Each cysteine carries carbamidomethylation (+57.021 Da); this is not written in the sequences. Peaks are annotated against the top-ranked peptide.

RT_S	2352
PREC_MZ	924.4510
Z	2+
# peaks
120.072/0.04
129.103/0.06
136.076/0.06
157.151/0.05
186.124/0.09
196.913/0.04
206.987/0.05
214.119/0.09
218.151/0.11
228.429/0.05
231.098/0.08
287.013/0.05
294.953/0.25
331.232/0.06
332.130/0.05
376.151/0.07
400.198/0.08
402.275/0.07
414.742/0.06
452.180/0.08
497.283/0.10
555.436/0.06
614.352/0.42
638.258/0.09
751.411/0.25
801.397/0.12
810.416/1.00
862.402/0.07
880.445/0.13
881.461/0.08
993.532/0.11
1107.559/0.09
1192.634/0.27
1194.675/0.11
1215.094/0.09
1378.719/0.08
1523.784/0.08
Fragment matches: 129.10 y1-H2O, 218.15 y2, 331.23 y3, 402.28 y4, 452.18 b5-H2O, 614.35 y6, 638.26 b6-H2O, 751.41 y7, 801.40 y15-H2O(2+), 810.42 y15(2+), 880.45 y8, 993.53 y9, 1192.63 y11, 1378.72 y12
Shortlist: {"[Acetyl]-ADPGSWAQLEHPDALAK": "99%"}
Modified residues: acetylation on the N-terminus | Formula: C82H122N22O27 | Monoisotopic mass: 1846.8850 Da | Precursor mass error: +1.3 ppm | Intensity explained: 61% | Protein's organism: Homo sapiens | Precursor neutral mass: 1846.887 Da

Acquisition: The sample material stems from Homo sapiens. Proteolytic enzyme: trypsin. Peptide fragmentation: HCD.